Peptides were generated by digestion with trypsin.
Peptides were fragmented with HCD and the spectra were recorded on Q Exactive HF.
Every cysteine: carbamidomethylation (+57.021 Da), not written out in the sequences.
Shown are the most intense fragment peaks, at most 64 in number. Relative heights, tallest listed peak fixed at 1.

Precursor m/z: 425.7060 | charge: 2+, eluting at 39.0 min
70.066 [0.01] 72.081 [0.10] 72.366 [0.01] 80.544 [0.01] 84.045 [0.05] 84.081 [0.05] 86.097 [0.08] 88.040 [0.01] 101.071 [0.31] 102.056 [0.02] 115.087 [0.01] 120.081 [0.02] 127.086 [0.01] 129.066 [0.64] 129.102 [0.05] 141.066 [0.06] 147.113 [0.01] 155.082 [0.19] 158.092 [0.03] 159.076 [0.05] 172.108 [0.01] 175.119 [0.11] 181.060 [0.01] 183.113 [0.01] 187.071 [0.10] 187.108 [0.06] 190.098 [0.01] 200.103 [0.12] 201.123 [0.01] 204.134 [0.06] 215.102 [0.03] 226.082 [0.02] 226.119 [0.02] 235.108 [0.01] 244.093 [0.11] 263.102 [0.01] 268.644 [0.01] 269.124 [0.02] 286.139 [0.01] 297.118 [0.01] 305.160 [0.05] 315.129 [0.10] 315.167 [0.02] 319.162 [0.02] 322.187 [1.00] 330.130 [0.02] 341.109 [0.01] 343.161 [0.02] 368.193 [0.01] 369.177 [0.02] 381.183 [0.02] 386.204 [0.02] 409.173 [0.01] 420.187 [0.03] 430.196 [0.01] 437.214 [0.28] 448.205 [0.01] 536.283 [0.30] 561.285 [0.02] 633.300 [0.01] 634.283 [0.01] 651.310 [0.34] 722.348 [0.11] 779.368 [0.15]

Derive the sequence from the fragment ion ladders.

The precursor at m/z 425.7060 with charge 2+ has a neutral mass of 849.397 Da.

y series, reading in from the C-terminus, initial value water plus a proton (19.018):
y1 175.119: +156.101 = R
y2 322.187: +147.068 = F
y3 437.214: +115.027 = D
y4 536.283: +99.069 = V
y5 651.310: +115.027 = D
y6 722.348: +71.038 = A
y7 779.368: +57.020 = G
Last y ion to whole peptide (MH+): 71.04 = A

b ions, from the N-terminus, starting at a proton (1.007):
b ion 129.066: +128.059 = a gap that could be Q, or A + G
b ion 200.103: +71.037 = A
b ion 315.129: +115.026 = D

The matched sequence, AGADVDFR, has a theoretical mass of 849.398 Da.

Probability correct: 99%
Peak labels: 72.081 imm V, 88.040 imm D, 101.071 a2, 120.081 imm F, 129.066 b2, 158.092 y1-NH3, 159.076 internal AD-CO, 172.108 a3, 175.119 y1, 187.071 internal AD, 187.108 internal DV-CO, 200.103 b3, 215.102 internal DV, 235.108 internal DF-CO, 244.093 internal GAD, 263.102 internal DF, 268.644 y4++, 286.139 internal ADV, 297.118 b4-H2O, 305.160 y2-NH3, 315.129 b4, 322.187 y2, 330.130 internal DVD, 343.161 internal GADV, 381.183 y7-H2O++, 420.187 y3-NH3, 437.214 y3, 536.283 y4, 633.300 y5-H2O, 634.283 y5-NH3, 651.310 y5, 722.348 y6, 779.368 y7